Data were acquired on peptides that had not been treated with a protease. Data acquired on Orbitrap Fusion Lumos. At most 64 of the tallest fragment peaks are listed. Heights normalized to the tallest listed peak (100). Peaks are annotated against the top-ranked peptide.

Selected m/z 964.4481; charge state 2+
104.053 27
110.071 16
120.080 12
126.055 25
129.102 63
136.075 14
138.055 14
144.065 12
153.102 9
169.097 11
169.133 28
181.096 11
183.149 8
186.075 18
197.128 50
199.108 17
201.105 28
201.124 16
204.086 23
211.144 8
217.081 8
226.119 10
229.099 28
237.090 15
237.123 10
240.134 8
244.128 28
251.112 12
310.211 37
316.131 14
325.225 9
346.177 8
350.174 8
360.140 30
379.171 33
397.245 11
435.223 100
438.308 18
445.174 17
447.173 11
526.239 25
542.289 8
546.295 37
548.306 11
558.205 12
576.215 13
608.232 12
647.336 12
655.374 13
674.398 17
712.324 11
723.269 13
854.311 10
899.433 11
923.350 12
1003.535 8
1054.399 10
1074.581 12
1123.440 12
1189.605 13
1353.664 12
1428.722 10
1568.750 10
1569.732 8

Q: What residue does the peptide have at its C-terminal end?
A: Methionine, symbol M.

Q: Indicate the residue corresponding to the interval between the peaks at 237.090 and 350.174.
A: The observed gap, 113.084, agrees with the residue mass of leucine or isoleucine (L/I), 113.084.

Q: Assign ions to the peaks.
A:
imm(M)	104.053
imm(Y)	136.075
a2	201.105
b2	229.099
y2	237.090
internal-PVI	310.211
internal-PMS	316.131
internal-KPV	325.225
y3	350.174
b3	360.140
internal-PVIS	397.245
internal-LKPV	438.308
internal-PMSE	445.174
b4	447.173
y5	546.295
b5-H2O	558.205
b5	576.215
y6	674.398
internal-PMSEYD	723.269
b7	854.311
y9	1003.535
b9	1054.399
y10	1074.581
y11	1189.605
y14	1568.750

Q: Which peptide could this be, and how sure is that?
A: MPMSEYDAESLKPVISM (confidence 0.99)

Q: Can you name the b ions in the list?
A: b2, b3, b4, b5, b7 and b9.